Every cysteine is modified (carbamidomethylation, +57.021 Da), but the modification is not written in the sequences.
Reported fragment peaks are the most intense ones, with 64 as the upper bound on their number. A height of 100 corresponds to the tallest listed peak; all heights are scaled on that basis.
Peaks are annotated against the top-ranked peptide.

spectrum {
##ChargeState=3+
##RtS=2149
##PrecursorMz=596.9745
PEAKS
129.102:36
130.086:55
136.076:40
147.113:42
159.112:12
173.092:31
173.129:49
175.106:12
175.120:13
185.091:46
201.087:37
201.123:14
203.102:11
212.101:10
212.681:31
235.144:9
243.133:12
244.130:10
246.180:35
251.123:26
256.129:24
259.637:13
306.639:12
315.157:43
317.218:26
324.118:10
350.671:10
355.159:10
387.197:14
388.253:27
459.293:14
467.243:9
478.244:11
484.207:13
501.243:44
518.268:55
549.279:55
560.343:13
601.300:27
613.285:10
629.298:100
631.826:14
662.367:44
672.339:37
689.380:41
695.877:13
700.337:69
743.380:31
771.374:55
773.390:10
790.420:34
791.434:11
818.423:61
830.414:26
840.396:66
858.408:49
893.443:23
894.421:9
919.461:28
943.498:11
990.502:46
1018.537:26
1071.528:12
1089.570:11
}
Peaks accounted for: 147.113 [y1], 246.180 [y2], 317.218 [y3], 159.112 [y3++], 388.253 [y4], 459.293 [y5], 560.343 [y6], 689.380 [y7], 818.423 [y8], 1018.537 [y10], 1089.570 [y11], 387.197 [b3], 501.243 [b4], 251.123 [b4++], 629.298 [b5], 315.157 [b5++], 700.337 [b6], 350.671 [b6++], 771.374 [b7], 858.408 [b8], 129.102 [y1-H2O], 130.086 [y1-NH3], 484.207 [b4-NH3], 306.639 [b5-NH3++], 840.396 [b8-H2O], 601.300 [a5], 672.339 [a6], 743.380 [a7], 830.414 [a8], 173.092 [int. TA], 173.129 [int. SL-CO], 201.123 [int. SL], 243.133 [int. LE], 244.130 [int. TAA]
Candidate: RTENQAASLEETAAAVK [0.99]
Bonds covered: 14 of 16
From protein: Methyl-accepting chemotaxis sensory transducer (HYPDE_38533, N0BFX9)
Measured neutral mass: 1787.902 Da
Order not shown by the fragments: R1-E3

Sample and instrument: Source species: Hyphomicrobium sp. MC8b. Recorded for this sample: strain: MC8b; material: cells; medium: mineral minimal medium; time: exponential phase; genome: PRJEB40967. The digest was prepared with trypsin. Instrument: Q Exactive HF.